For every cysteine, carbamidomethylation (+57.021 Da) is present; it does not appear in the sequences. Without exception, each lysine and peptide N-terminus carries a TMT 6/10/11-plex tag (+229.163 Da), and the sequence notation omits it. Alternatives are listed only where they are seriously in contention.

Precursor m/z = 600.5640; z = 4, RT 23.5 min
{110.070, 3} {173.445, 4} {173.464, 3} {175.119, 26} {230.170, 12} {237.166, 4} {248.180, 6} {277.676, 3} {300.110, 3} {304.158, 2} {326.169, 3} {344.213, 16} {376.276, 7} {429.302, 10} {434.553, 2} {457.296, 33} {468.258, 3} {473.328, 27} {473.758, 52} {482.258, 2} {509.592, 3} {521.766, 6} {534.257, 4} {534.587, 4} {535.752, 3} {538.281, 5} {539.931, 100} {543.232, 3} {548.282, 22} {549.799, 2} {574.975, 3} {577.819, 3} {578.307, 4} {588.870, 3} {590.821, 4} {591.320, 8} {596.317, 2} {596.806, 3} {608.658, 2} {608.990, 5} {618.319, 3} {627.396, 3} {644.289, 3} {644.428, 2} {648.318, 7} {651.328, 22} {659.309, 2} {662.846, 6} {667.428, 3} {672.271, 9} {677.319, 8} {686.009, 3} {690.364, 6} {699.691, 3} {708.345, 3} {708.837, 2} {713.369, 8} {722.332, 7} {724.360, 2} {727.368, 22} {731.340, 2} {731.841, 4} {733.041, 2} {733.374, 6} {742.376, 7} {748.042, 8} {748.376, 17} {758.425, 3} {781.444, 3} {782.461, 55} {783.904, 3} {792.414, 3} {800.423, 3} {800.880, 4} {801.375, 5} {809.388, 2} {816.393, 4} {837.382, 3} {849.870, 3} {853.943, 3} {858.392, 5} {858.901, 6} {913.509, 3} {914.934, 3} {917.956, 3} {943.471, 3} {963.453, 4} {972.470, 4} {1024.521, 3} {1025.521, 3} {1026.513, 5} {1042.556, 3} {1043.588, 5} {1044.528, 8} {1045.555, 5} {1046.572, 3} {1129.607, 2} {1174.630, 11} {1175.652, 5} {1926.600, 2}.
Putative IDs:
  NIPLDCRPEELREPFER | 99%
Modified residues: only the fixed ones; Precursor error: +0.1 ppm; Bonds covered: 12 of 16; Neutral mass: 2398.227 Da; Stretches of unproven order: P3-L4, C6-R7, P8-E9, P14-F15
Annotated peaks: 175.119 = y1+, 230.170 = whole tag, 304.158 = y2+, 326.169 = int. PLD, 344.213 = b1+, 429.302 = a2+, 434.553 = y10+++, 457.296 = b2+, 473.758 = y7++, 538.281 = y8++, 539.931 = y12+++, 543.232 = int. CRPE, 548.282 = y4+, 549.799 = b7++, 574.975 = b12+++, 648.318 = y15+++, 651.328 = y10++, 659.309 = y5-H2O+, 662.846 = b9++, 667.428 = b4+, 677.319 = y5+, 686.009 = y16+++, 727.368 = b10++, 742.376 = b16+++, 782.461 = b5+, 783.904 = b11++, 800.880 = y12-NH3++, 801.375 = y12-NH3++ isotope, 809.388 = y12++, 816.393 = y6-NH3+, 858.392 = y13-NH3++, 858.901 = y13-NH3++ isotope, 914.934 = y14-NH3++, 963.453 = y15-NH3++

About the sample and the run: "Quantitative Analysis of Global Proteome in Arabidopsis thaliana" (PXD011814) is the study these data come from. Source organism: Arabidopsis thaliana. Sample conditions: material: seedling. Digestion of the proteins employed trypsin. Instrument: Q Exactive, HCD.